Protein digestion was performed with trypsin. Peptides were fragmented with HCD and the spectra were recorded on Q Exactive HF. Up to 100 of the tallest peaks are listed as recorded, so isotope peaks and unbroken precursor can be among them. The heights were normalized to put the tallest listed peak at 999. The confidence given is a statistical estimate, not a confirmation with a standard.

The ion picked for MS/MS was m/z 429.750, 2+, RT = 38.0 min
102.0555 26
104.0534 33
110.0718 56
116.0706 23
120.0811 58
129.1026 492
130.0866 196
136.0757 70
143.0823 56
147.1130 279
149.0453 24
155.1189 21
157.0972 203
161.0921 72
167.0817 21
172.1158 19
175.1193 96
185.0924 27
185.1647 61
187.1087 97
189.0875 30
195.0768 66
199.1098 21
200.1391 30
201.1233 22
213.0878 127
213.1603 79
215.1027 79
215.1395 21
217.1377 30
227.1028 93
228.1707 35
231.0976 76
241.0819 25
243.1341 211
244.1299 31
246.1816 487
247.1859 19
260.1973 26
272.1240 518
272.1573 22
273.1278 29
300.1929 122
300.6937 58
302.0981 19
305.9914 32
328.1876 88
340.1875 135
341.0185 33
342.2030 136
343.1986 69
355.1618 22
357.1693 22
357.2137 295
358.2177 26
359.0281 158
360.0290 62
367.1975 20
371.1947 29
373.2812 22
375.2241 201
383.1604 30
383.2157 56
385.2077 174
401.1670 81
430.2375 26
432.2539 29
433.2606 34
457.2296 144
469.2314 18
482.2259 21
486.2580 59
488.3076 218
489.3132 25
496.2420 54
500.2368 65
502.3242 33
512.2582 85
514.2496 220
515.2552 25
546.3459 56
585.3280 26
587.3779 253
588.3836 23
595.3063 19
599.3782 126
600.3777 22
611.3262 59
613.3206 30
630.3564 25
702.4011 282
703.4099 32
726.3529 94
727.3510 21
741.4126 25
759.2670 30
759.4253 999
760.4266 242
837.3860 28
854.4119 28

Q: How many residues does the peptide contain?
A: It has 8 residues.

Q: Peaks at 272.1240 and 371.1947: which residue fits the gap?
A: The separation is 99.0707, consistent with valine (V) at residue mass 99.0684.

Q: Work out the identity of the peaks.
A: {"102.0555": "Imm-E", "129.1026": "a2", "130.0866": "y1-NH3", "147.1130": "y1", "157.0972": "b2", "185.1647": "VI-CO internal", "187.1087": "DV-CO internal", "213.1603": "VI internal", "215.1027": "DV internal", "215.1395": "IE-CO internal", "228.1707": "y2-H2O", "243.1341": "IE internal", "244.1299": "a3", "246.1816": "y2", "247.1859": "y2 M+1", "272.1240": "b3", "273.1278": "b3 M+1", "328.1876": "DVI internal", "342.2030": "VIE internal", "343.1986": "a4", "357.2137": "y3-H2O", "358.2177": "y3-H2O M+1", "371.1947": "b4", "375.2241": "y3", "385.2077": "GDVI internal", "457.2296": "DVIE internal", "488.3076": "y4", "489.3132": "y4 M+1", "585.3280": "a6", "587.3779": "y5", "588.3836": "y5 M+1", "595.3063": "b6-H2O", "613.3206": "b6", "702.4011": "y6", "703.4099": "y6 M+1", "741.4126": "y7-H2O", "759.4253": "y7", "760.4266": "y7 M+1"}

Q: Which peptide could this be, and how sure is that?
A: VGDVIEVK
ID confidence: confident

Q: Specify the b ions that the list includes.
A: b2, b3, b4 and b6.